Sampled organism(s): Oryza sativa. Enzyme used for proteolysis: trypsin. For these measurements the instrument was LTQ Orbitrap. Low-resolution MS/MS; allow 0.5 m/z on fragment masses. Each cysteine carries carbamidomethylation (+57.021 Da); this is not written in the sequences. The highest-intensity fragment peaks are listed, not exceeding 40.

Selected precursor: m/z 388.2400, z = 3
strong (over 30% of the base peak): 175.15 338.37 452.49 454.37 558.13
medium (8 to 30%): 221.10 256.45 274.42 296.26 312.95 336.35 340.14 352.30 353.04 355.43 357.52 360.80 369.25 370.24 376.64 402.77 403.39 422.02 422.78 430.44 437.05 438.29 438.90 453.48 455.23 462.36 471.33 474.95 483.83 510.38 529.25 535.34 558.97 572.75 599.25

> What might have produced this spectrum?
- RTPVHVNVIK (98%)

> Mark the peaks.
454.37 = b4; 296.26 = b5++; 402.77 = b7++; 452.49 = b8++; 455.23 = b4 iso1

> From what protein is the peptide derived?
OSJNBa0060P14.10 protein (OsJ_15090, Q7XMZ4), residues 204 to 213 (other genes whose proteins hold it: 2).